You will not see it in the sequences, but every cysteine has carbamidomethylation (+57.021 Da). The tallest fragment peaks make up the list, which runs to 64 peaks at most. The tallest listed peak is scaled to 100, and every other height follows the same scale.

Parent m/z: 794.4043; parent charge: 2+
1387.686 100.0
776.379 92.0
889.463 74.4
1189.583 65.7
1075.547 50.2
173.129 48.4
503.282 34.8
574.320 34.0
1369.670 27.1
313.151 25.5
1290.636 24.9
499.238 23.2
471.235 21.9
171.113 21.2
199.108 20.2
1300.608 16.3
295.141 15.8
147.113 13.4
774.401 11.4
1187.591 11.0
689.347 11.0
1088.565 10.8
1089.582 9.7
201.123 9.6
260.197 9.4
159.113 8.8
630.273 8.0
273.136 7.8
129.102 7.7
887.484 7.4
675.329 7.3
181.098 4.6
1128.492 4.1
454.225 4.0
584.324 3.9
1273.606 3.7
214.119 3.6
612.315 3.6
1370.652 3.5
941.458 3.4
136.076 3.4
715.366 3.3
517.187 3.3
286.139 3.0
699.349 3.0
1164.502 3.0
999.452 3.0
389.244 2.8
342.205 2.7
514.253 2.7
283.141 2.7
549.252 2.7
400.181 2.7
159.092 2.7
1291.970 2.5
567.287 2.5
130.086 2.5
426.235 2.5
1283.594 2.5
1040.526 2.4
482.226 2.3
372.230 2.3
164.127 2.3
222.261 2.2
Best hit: SIPTNWLSDGQEIK
Conf.: 99%
PTMs: none | Mass error: +0.0 ppm | Explained intensity: 73% | Bond coverage: 11 of 13 | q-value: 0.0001 | Protein: Beta-lactamase-like protein 2 homolog (LOC113501039, A0A7E5WBM1) | Taxon: Trichoplusia ni | Observed mass: 1586.794 Da
Annotated peaks:
| m/z | ion |
|---|---|
| 129.10 | y1-18 |
| 130.09 | y1-17 |
| 147.11 | y1 |
| 159.09 | imm W |
| 171.11 | int PT-28 |
| 173.13 | a2 |
| 181.10 | int PT-18 |
| 199.11 | int PT |
| 201.12 | b2 |
| 260.20 | y2 |
| 295.14 | int PTN-18 |
| 313.15 | int PTN |
| 389.24 | y3 |
| 426.24 | int IPTN |
| 574.32 | y5 |
| 612.32 | int PTNWL |
| 689.35 | y6 |
| 699.35 | b6 |
| 776.38 | y7 |
| 889.46 | y8 |
| 1075.55 | y9 |
| 1189.58 | y10 |
| 1273.61 | y11-17 |
| 1290.64 | y11 |
| 1369.67 | y12-18 |
| 1370.65 | y12-17 |
| 1387.69 | y12 |

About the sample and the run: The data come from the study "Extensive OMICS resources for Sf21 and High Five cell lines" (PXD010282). Organisms in this study: Spodoptera frugiperda and Trichoplusia ni. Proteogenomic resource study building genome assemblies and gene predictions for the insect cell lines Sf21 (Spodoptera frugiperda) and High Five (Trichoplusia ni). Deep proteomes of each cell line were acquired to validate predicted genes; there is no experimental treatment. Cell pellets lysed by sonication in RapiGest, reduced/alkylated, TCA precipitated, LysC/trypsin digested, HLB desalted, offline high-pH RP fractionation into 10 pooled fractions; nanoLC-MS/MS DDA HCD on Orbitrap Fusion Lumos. Sample details: strain: High Five; material: cells; extract: tryptic peptides, high pH reversed-phase prefractionated; method: MaxQuant Andromeda peak list, HCD FTMS. Enzyme used for proteolysis: trypsin. Multiply charged fragments may be listed at their singly charged m/z, since the data were charge-deconvoluted.